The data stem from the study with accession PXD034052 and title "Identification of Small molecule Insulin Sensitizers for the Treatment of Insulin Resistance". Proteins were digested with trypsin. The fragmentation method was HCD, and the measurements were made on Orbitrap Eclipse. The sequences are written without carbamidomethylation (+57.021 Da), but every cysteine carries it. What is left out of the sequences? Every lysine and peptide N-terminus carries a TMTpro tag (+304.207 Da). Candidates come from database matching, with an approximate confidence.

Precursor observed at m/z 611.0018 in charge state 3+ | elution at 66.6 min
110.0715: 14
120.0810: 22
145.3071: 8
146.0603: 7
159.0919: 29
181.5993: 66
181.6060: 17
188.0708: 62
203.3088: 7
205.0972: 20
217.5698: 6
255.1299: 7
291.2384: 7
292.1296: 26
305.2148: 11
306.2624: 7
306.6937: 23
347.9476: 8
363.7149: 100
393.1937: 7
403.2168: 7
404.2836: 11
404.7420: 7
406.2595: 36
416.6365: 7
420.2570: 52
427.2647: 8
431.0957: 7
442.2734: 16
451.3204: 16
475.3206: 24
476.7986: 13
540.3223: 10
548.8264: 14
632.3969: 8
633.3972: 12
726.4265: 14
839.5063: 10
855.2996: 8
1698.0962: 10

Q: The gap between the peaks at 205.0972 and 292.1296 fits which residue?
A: Gap 87.0324: serine (S), residue mass 87.0320.

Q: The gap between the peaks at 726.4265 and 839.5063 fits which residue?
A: It works out to 113.0798, which fits leucine or isoleucine (L/I) (residue mass 113.0841).

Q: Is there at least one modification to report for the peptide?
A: No modification to report.

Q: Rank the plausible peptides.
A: VAHNILSGASWVSW
Confidence: near certain
Runners-up: none

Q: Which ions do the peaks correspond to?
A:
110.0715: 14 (immonium H)
120.0810: 22 (?)
145.3071: 8 (?)
146.0603: 7 (?)
159.0919: 29 (immonium W)
181.5993: 66 (?)
181.6060: 17 (?)
188.0708: 62 (?)
203.3088: 7 (?)
205.0972: 20 (y_1)
217.5698: 6 (?)
255.1299: 7 (?)
291.2384: 7 (?)
292.1296: 26 (y_2)
305.2148: 11 (whole tag)
306.2624: 7 (?)
306.6937: 23 (b_3(2+))
347.9476: 8 (?)
363.7149: 100 (b_4(2+))
393.1937: 7 (?)
403.2168: 7 (?)
404.2836: 11 (b_1)
404.7420: 7 (?)
406.2595: 36 (?)
416.6365: 7 (?)
420.2570: 52 (b_5(2+))
427.2647: 8 (?)
431.0957: 7 (?)
442.2734: 16 (?)
451.3204: 16 (?)
475.3206: 24 (b_2)
476.7986: 13 (b_6(2+))
540.3223: 10 (?)
548.8264: 14 (b_8(2+))
632.3969: 8 (?)
633.3972: 12 (?)
726.4265: 14 (b_4)
839.5063: 10 (b_5)
855.2996: 8 (?)
1698.0962: 10 (?)

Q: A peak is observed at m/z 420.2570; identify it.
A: The ion b_5(2+) accounts for m/z 420.2570: the first 5 residues (VAHNI), charge 2+.

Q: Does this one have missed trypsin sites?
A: No.

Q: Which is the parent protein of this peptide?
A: Spartin (Spart, Q8R1X6), residues 427 to 440.

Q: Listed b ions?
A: b1, b2, b3, b4, b5, b6 and b8.